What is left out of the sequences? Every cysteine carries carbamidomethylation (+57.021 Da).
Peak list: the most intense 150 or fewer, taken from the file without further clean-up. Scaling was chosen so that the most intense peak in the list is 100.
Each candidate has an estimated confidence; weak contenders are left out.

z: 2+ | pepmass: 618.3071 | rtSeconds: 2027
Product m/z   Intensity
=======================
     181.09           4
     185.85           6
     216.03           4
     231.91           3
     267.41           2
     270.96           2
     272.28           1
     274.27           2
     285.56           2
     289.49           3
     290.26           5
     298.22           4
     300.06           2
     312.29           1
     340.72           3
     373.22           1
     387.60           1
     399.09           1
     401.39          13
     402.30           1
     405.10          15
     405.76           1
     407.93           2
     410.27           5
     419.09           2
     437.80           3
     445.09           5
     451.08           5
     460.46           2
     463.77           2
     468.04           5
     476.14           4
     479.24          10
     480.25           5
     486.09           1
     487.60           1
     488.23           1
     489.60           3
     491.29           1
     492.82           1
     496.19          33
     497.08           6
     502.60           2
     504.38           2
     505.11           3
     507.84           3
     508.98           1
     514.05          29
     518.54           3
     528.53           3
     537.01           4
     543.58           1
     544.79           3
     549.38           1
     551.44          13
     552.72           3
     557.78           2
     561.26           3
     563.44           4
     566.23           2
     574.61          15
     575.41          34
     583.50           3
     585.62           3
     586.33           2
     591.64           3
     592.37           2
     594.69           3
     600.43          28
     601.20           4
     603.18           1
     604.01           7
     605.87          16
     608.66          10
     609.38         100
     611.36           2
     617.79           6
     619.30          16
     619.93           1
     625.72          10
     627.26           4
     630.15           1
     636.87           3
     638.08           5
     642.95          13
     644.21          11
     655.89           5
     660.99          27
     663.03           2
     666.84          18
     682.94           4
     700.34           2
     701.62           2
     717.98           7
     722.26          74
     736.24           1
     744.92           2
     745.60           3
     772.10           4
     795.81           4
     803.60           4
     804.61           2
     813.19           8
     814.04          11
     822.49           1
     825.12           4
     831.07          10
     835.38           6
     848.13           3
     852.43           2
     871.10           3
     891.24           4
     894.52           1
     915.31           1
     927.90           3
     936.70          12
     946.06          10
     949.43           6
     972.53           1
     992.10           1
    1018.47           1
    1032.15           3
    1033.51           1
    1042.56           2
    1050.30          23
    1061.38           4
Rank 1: NANTLFGLDDR
Match probability: 0.99
Other possibilities: none close
Modifications: none | Elemental formula: C52H82N16O19 | Monoisotopic mass: 1234.5942 Da | Share of listed intensity explained: 45% | Bond coverage: 6 of 10 | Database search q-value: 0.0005 | Protein's organism: Trichococcus patagoniensis
Peak assignments: y3+ at 405.10, y5+ at 575.41, y6+ at 722.26, y7+ at 835.38, y9+ at 1050.30, b2+ at 185.85, b5+ at 514.05, b6+ at 660.99, b8+ at 831.07, b10+ at 1061.38, b5-H2O+ at 496.19, b6-NH3+ at 644.21, b8-H2O+ at 813.19, precursor-H2O++ at 609.38

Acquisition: The sample under study is from Trichococcus patagoniensis. The sample: strain: DSM 18806T; material: cells; treatment: growth at 30 °C; extract: French press lysate, in-gel tryptic digest; fraction: gel slice c. Digestion enzyme: trypsin. Measured on LTQ Orbitrap (CID). Fragments were measured at unit resolution, so match them within 0.5 m/z.